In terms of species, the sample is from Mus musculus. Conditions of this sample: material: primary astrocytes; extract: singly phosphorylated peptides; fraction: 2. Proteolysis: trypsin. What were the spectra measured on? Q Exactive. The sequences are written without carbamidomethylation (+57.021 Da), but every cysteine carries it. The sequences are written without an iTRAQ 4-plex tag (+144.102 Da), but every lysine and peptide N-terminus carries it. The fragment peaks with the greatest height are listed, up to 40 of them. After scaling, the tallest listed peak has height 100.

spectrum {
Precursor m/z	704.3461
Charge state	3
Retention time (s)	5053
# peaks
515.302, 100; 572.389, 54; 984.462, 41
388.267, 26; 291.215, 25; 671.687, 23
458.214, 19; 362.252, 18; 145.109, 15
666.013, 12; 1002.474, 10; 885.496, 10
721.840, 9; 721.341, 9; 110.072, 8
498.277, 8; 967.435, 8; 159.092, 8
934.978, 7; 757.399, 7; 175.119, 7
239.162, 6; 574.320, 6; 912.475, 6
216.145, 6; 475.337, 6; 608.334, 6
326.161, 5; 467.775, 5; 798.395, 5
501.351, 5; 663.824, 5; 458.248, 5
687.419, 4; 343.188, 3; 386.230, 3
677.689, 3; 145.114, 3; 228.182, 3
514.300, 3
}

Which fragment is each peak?
* 291.22 = y1
* 362.25 = y2
* 475.34 = y3
* 572.39 = y4
* 687.42 = y5
* 515.30 = y7++
* 608.33 = y9++
* 216.15 = b1
* 458.25 = b3
* 798.40 = b6-H3PO4
* 984.46 = b8-H3PO4
* 663.82 = b10-H3PO4++
* 721.34 = b11-H3PO4++
* 671.69 = precursor-H3PO4+++
* 343.19 = int. WR
* 458.21 = int. DWR
* 159.09 = imm(W)
* 145.11 = cleaved tag
* 721.84 = b11-H3PO4++ isotope

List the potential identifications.
AQNS(ph)RDADWRDPLAK
Probability: 99%

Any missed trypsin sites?
2, C-terminal to R5 and R10.

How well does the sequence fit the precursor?
Calculation gives m/z 704.3473, hence an error of -1.7 ppm.

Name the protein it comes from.
Pre-mRNA-splicing factor CWC22 homolog (Cwc22, Q8C5N3), residues 773 to 787.

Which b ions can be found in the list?
b1 and b3.